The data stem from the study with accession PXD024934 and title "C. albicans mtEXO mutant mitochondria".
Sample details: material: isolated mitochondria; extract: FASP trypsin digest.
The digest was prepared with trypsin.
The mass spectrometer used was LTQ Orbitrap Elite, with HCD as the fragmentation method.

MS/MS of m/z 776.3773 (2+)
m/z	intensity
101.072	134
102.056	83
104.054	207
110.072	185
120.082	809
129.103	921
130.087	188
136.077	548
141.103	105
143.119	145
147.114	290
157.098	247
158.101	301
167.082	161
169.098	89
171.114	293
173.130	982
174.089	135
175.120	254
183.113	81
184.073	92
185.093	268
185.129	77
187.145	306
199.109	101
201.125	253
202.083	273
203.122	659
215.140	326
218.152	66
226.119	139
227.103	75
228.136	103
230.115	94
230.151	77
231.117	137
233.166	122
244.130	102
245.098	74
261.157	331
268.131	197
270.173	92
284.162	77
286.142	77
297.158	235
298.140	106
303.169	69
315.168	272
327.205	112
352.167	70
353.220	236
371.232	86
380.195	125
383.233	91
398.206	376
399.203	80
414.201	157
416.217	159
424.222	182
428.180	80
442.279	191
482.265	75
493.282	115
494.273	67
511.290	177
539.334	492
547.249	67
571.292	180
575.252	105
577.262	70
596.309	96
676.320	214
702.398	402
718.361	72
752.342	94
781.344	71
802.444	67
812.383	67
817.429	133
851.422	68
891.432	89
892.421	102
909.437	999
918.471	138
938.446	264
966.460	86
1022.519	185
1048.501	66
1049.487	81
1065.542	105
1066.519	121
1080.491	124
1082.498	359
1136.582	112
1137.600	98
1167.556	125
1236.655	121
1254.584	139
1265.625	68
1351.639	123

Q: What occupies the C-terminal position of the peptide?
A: Lysine, symbol K.

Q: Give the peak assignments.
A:
- immonium Q, 101.072
- immonium F, 120.082
- y_1-18, 129.103
- y_1-17, 130.087
- immonium Y, 136.077
- y_1, 147.114
- a_2, 173.130
- b_2-18, 183.113
- b_2, 201.125
- y_2-17, 244.130
- y_2, 261.157
- PST-18 internal, 268.131
- PST internal, 286.142
- GFF internal, 352.167
- PSTQ internal, 414.201
- y_3, 424.222
- y_4, 571.292
- PSTQY internal, 577.262
- b_6-18, 596.309
- y_11^2, 676.320
- y_5, 718.361
- y_7, 938.446
- y_8-17, 1049.487
- y_9, 1167.556
- y_10, 1254.584
- y_11, 1351.639

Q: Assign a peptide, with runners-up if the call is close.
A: SIPSTQYGFFYNK (good, 90%)
Probably co-isolated: MVPTKPM(ox)C(cam)VEAFTDYPPLGR [z=3] - y_1 175.120, b_2 231.117, y_4 442.279, y_5 539.334, y_6 702.398, y_7 817.429, y_8 918.471, y_9 1065.542, y_10 1136.582, y_11 1265.625